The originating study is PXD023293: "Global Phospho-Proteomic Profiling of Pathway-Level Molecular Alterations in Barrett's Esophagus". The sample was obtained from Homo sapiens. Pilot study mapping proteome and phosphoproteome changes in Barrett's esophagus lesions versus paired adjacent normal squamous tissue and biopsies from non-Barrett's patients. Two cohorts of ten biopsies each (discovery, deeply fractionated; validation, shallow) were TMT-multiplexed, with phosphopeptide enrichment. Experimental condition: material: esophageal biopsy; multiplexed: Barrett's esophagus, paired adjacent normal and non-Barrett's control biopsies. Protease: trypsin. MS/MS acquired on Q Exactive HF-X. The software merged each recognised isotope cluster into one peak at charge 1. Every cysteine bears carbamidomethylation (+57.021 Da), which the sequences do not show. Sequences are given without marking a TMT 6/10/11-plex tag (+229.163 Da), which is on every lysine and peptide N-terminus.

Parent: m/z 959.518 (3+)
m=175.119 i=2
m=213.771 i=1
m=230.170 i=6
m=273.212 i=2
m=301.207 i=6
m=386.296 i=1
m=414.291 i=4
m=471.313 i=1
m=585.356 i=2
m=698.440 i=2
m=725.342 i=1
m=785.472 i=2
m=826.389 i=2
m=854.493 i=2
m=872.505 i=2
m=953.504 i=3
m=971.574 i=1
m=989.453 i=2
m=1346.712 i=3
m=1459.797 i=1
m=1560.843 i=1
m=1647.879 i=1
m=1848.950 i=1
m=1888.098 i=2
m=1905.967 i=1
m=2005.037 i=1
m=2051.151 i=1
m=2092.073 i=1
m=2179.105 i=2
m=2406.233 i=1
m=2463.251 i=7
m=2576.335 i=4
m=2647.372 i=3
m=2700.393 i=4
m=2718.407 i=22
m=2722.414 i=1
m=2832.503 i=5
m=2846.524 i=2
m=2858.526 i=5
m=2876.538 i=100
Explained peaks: 175.119 [y1 +R]; 725.342 [y7]; 826.389 [y8 +T]; 989.453 [y9 +Y]; 1346.712 [y10 +K]; 1459.797 [y11 +I]; 1560.843 [y12 +T]; 1647.879 [y13 +S]; 1848.950 [y16 +GGS]; 1905.967 [y17 +G]; 2005.037 [y18 +V]; 2092.073 [y19 +S]; 2179.105 [y20 +S]; 2406.233 [y23 +GGL]; 2463.251 [y24 +G]; 2576.335 [y25 +I]; 301.207 [b1 +A]; 414.291 [b2 +I]; 471.313 [b3 +G]; 585.356 [b5 +GG]; 698.440 [b6 +L]; 785.472 [b7 +S]; 872.505 [b8 +S]; 971.574 [b9 +V]; 1888.098 [b17]; 2051.151 [b18 +Y]; 854.493 [b8-H2O]; 273.212 [a1]; 386.296 [a2]; 2876.538 [p]; 230.170 [intact tag]
Best hit: AIGGGLSSVGGGSSTIKYTTTSSSSR (prob. 0.99)
PTMs: only the fixed ones
Elemental formula: C115[13C]8H208N32[15N]2O44
Calculated mass: 2875.5293 Da
Share of listed intensity explained: 78%
Backbone bonds with an ion: 17 of 25
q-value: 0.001
Observed mass: 2875.532 Da
Order not fixed by the main ion series: G11-S13, T20-S25